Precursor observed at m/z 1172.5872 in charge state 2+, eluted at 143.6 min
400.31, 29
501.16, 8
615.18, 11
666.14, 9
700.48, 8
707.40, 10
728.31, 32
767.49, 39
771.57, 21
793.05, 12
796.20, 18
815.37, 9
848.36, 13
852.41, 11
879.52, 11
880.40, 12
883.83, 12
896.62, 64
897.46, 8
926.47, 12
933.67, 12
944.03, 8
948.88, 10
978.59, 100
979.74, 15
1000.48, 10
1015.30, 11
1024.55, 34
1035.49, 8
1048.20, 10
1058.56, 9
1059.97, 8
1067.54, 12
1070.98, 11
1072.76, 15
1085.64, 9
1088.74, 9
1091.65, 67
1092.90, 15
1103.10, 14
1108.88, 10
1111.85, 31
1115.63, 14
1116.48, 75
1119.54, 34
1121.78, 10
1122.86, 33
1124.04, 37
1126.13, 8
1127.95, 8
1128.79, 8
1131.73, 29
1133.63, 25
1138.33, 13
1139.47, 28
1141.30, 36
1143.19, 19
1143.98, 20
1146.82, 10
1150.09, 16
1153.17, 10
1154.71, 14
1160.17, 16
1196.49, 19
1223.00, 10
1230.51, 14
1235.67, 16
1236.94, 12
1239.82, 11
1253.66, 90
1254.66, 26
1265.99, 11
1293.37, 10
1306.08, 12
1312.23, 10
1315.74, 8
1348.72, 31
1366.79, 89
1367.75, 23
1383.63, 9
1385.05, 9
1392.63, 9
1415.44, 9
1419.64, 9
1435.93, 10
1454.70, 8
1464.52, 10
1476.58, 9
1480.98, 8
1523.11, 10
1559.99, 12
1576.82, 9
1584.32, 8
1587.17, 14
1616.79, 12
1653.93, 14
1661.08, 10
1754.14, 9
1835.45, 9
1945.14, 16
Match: [+229.1629]-GITNLC[+47.9847]VIGGDGSLTGADTFR
Posterior probability: 90%
Runners-up: n/a
Mods: a TMT 6/10/11-plex tag on the N-terminus and trioxidation on C6
Elemental formula: C95[13C]4H163N26[15N]O36S
Calculated monoisotopic mass: 2343.1579 Da
Intensity explained: 39%
Bond coverage: 13 of 20
Source protein: ATP-dependent 6-phosphofructokinase, muscle type (PFKM, P08237)
Position in protein: 109-129
Precursor neutral mass: 2343.160 Da
Order not shown by the fragments: G1-I2, G12-S13, G16-R21
Fragment assignments: 400.31 b2; 501.16 b3; 615.18 b4; 666.14 y6; 700.48 a5; 728.31 b5; 767.49 y7; 879.52 b6; 880.40 y8; 978.59 b7; 979.74 b7 iso1; 1024.55 y10; 1091.65 b8; 1131.73 b9-NH3; 1139.47 y11; 1196.49 y12; 1235.67 y13-H2O; 1253.66 y13; 1254.66 y13 iso1; 1366.79 y14; 1367.75 y14 iso1; 1616.79 y16; 1945.14 y19

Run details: The specimen is from Homo sapiens. Experimental condition: strain: SH-SY5Y; material: cell lysate; extract: streptavidin enrichment of probe-labelled proteins. The enzyme used for digestion was trypsin. Note that the data were acquired on Orbitrap Fusion Lumos with CID fragmentation. The fragment scans are low resolution (about ±0.5 m/z).